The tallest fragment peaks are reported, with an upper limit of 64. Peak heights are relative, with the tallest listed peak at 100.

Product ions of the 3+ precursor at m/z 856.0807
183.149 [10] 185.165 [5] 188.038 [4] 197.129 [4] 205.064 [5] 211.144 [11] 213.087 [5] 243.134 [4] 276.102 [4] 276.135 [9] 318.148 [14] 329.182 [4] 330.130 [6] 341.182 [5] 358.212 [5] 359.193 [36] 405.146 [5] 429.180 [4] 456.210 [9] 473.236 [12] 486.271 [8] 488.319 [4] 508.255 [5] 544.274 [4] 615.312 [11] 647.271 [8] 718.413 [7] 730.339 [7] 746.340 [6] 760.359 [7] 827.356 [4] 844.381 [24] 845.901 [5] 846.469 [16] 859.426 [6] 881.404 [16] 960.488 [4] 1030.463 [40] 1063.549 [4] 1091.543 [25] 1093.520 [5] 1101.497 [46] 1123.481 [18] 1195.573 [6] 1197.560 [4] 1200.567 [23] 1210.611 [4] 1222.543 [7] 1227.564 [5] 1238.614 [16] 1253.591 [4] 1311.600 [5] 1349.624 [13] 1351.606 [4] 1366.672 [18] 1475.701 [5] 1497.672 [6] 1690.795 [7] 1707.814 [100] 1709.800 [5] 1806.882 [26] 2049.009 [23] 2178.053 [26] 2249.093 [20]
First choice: unassigned
Neutral mass: 2565.220 Da

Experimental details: The sample was obtained from Saccharomyces cerevisiae. The proteins were cleaved with trypsin. The measurements were made on Orbitrap Fusion Lumos. Fragments with a clear isotope pattern were recalculated as singly charged ions.